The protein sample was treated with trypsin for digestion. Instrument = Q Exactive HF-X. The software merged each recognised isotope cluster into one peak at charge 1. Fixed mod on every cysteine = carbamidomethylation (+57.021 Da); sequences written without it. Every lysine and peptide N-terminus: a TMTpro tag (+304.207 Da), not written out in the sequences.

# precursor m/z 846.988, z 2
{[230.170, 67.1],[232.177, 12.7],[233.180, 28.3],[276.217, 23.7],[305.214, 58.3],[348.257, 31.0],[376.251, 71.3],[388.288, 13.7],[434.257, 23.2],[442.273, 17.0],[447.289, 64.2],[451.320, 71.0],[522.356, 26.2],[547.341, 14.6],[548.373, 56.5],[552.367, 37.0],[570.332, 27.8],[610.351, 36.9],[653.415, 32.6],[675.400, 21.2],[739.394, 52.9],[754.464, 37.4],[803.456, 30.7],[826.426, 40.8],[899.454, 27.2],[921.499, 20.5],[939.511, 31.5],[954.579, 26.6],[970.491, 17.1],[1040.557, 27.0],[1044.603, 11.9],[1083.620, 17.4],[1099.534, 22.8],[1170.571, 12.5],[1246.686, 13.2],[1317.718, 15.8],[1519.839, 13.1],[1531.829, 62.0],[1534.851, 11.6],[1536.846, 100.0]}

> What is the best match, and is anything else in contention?
#1 AAYESLTTTK, 0.99

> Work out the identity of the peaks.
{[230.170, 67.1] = unknown,[232.177, 12.7] = unknown,[233.180, 28.3] = unknown,[276.217, 23.7] = unknown,[305.214, 58.3] = cleaved tag,[348.257, 31.0] = a(1),[376.251, 71.3] = b(1),[388.288, 13.7] = unknown,[434.257, 23.2] = unknown,[442.273, 17.0] = unknown,[447.289, 64.2] = b(2),[451.320, 71.0] = y(1),[522.356, 26.2] = unknown,[547.341, 14.6] = unknown,[548.373, 56.5] = unknown,[552.367, 37.0] = y(2),[570.332, 27.8] = unknown,[610.351, 36.9] = b(3),[653.415, 32.6] = y(3),[675.400, 21.2] = unknown,[739.394, 52.9] = b(4),[754.464, 37.4] = y(4),[803.456, 30.7] = unknown,[826.426, 40.8] = b(5),[899.454, 27.2] = unknown,[921.499, 20.5] = b(6)-H2O,[939.511, 31.5] = b(6),[954.579, 26.6] = y(6),[970.491, 17.1] = unknown,[1040.557, 27.0] = b(7),[1044.603, 11.9] = unknown,[1083.620, 17.4] = y(7),[1099.534, 22.8] = unknown,[1170.571, 12.5] = unknown,[1246.686, 13.2] = y(8),[1317.718, 15.8] = y(9),[1519.839, 13.1] = unknown,[1531.829, 62.0] = unknown,[1534.851, 11.6] = unknown,[1536.846, 100.0] = unknown}